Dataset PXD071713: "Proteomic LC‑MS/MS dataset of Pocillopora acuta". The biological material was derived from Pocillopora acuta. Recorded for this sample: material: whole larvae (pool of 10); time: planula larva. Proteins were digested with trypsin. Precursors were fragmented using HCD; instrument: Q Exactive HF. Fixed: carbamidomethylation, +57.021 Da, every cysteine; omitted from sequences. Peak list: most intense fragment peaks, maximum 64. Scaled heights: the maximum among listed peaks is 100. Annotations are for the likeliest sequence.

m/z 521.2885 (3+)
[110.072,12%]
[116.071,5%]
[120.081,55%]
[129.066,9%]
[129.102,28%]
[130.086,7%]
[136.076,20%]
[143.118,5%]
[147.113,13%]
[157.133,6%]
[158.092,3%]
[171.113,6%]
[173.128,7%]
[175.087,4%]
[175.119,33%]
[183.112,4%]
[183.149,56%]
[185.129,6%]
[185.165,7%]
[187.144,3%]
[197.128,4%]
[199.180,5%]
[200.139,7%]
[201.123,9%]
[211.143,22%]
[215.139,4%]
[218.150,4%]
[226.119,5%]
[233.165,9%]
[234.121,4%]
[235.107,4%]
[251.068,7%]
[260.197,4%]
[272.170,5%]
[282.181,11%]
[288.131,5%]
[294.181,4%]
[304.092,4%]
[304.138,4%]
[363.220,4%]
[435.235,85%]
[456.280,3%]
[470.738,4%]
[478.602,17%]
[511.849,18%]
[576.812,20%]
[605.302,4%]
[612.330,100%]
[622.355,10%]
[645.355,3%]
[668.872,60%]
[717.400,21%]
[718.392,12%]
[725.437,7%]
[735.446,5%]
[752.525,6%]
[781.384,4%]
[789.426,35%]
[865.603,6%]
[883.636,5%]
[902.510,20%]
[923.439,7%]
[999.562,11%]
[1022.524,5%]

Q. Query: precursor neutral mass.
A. 1560.844 Da. Working: subtract the proton mass 1.00728 from the m/z, then multiply by 3.

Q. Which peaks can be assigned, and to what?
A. immonium F at 120.081 | b2 at 129.066 | immonium Y at 136.076 | int LA-CO at 157.133 | y1-NH3 at 158.092 | y1 at 175.119 | int PL-CO at 183.149 | int LA at 185.129 | int PL at 211.143 | b3 at 226.119 | int SF at 235.107 | int APL at 282.181 | y3 at 435.235 | y7 2+ at 470.738 | y12 3+ at 478.602 | y9 2+ at 576.812 | y10 2+ at 612.330 | y11 2+ at 668.872 | y12 2+ at 717.400 | y7-NH3 at 923.439

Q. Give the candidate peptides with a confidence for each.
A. GAPLAIVSFRDPYR
Confidence in the match: near certain, 99%